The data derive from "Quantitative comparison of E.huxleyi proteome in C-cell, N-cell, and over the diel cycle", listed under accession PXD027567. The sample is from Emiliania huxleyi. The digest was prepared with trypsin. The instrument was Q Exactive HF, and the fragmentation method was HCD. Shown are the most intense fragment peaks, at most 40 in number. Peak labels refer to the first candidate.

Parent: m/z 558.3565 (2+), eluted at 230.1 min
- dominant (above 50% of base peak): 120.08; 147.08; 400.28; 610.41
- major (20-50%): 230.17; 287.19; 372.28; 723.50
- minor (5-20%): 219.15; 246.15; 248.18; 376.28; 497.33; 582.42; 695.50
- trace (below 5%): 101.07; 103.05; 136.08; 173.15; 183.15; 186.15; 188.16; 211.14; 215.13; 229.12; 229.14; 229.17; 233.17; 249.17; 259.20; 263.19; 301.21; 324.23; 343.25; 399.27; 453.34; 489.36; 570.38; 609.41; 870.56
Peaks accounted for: 101.07 [imm(Q)]; 120.08 [imm(F)]; 147.08 [y1]; 183.15 [internal IP-CO]; 211.14 [internal IP]; 229.12 [y2-NH3]; 230.17 [cleaved tag]; 246.15 [y2]; 259.20 [a1]; 287.19 [b1]; 324.23 [internal IPL]; 372.28 [a2]; 400.28 [b2]; 497.33 [b3]; 582.42 [a4]; 610.41 [b4]; 695.50 [a5]; 723.50 [b5]; 870.56 [b6]
Sequence: [TMT6plex]-GIPLLFVQ
Probability correct: 99%
Mods: a TMT 6/10/11-plex tag on the N-terminus
Intensity explained: 85%
Termini: one end was not made by the enzyme